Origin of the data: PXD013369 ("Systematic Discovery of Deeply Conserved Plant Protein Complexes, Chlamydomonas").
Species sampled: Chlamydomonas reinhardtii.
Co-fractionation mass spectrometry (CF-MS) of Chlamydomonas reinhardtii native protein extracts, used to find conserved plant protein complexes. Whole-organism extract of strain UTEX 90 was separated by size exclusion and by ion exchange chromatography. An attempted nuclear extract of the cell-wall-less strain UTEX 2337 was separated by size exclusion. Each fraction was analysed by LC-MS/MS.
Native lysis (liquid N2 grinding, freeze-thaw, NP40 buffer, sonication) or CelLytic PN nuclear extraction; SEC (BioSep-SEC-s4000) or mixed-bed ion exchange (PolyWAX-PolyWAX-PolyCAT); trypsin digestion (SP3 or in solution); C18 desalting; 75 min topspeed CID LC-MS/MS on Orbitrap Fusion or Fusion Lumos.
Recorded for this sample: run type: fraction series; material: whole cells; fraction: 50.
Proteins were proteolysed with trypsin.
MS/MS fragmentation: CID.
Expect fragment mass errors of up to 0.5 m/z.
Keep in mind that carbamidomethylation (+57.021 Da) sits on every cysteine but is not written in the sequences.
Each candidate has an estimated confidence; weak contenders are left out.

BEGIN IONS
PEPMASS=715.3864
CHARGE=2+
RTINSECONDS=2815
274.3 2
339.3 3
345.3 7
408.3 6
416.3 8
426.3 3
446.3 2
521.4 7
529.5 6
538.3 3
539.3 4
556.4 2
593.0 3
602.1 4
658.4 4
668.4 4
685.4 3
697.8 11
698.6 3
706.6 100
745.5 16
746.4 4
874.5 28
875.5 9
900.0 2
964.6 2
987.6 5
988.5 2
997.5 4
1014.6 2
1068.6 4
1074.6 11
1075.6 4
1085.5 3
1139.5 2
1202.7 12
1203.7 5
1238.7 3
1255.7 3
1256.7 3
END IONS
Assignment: QVQSLESELAAVR
Confidence: confident
Next best: none
Elemental formula: C60H104N18O22; Intensity explained: 88%; Backbone bonds with an ion: 11 of 12; Taxon: Chlamydomonas reinhardtii; Observed mass: 1428.758 Da
Matched peaks:
274.3: y2+ +VR
345.3: y3+ +A
416.3: y4+ +A
529.5: y5+ +L
658.4: y6+ +E
745.5: y7+ +S
874.5: y8+ +E
987.6: y9+ +L
1074.6: y10+ +S
1202.7: y11+ +Q
602.1: y11++
556.4: b5+
685.4: b6+ +E
1014.6: b9+ +SEL
1085.5: b10+ +A
1255.7: b12+ +AV
339.3: b3-NH3+
426.3: b4-NH3+
538.3: b5-H2O+
539.3: b5-NH3+
668.4: b6-NH3+
997.5: b9-NH3+
1068.6: b10-NH3+
1139.5: b11-NH3+
1238.7: b12-NH3+
706.6: p-H2O++
746.4: y7+ isotope
875.5: y8+ isotope
988.5: y9+ isotope
1075.6: y10+ isotope
1203.7: y11+ isotope
1256.7: b12+ isotope